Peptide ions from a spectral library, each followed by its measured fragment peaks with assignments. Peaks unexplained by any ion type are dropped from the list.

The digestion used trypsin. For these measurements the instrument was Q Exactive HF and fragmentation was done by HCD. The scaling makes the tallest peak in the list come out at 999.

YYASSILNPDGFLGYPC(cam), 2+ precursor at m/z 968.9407
133.043 13 imm. C(cam) / 136.076 77 imm. Y /
179.048 205 y1 / 276.100 999 y2 /
299.140 21 a2 / 327.132 20 b2 /
398.170 17 b3 / 439.163 31 y3 /
530.257 18 int PDGFL / 587.278 22 int PDGFLG /
667.313 23 b6-H2O / 685.317 22 b6 /
895.415 38 b8-NH3 / 912.451 25 b8 /
1025.445 63 y9 / 1498.719 17 b14
How sure: secure

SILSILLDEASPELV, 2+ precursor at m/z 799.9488
173.128 259 a2 / 199.107 144 int PE-CO /
201.123 436 b2 / 227.102 831 int PE /
231.170 409 y2 / 296.197 110 b3-H2O /
314.133 117 int SPE / 314.205 280 b3 /
340.185 439 int PEL / 383.226 344 b4-H2O /
457.264 999 y4 / 496.311 488 b5-H2O /
514.318 154 b5 / 544.294 200 y5 /
609.395 241 b6-H2O / 627.406 181 b6 /
984.559 135 b9
How sure: secure